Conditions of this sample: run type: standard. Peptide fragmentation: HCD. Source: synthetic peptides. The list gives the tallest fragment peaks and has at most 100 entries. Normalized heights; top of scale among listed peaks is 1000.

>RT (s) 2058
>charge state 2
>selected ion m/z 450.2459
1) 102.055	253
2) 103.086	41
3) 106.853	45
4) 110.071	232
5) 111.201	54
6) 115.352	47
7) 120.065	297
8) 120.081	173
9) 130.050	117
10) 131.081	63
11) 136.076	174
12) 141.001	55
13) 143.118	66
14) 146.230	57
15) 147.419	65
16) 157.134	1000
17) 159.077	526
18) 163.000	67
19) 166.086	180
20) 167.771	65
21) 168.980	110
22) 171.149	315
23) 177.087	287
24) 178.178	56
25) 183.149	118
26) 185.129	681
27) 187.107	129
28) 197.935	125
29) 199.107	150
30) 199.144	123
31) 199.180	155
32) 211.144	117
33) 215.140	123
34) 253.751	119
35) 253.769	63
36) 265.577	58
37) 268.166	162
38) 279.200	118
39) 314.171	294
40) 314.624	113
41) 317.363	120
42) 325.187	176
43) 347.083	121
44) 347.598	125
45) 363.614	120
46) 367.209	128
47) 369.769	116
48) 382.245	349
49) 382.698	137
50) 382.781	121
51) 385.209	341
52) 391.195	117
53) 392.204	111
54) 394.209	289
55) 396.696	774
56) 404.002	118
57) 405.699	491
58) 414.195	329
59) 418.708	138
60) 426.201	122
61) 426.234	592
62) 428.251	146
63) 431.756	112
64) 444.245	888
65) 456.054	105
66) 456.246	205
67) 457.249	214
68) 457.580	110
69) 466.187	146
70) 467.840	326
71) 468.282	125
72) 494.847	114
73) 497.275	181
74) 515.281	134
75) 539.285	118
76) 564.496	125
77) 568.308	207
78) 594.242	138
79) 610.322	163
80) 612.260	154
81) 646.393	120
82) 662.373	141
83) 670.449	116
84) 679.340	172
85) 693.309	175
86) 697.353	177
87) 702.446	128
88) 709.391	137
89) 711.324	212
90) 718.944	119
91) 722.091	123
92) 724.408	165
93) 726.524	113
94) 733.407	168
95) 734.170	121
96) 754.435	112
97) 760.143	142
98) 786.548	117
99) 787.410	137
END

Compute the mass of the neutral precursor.
Take the m/z, subtract 1.00728, multiply what remains by 2, and you get 898.477 Da.

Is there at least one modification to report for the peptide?
No, none to report.

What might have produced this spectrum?
ALEAAPGLGT (confidence 0.99)

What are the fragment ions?
y1-H2O+	102.055
y1+	120.065
a2+	157.134
y2-H2O+	159.077
y2+	177.087
b2+	185.129
int(PGL)	268.166
b3+	314.171
int(PGLG)	325.187
b4+	385.209
y5-H2O+	426.234
a5+	428.251
y5+	444.245
b5+	456.246
y6-H2O+	497.275
y6+	515.281
y7-H2O+	568.308
b7+	610.322
y8-H2O+	697.353

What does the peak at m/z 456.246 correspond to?
The peak at m/z 456.246 is the ion b5+, which here means the first 5 residues (ALEAA), charge 1+.

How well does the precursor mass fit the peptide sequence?
The error is +1.4 ppm relative to the theoretical m/z of 450.2453.

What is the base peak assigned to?
The ion at m/z 157.134 is a2+, corresponding to the first 2 residues (AL), charge 1+, minus CO.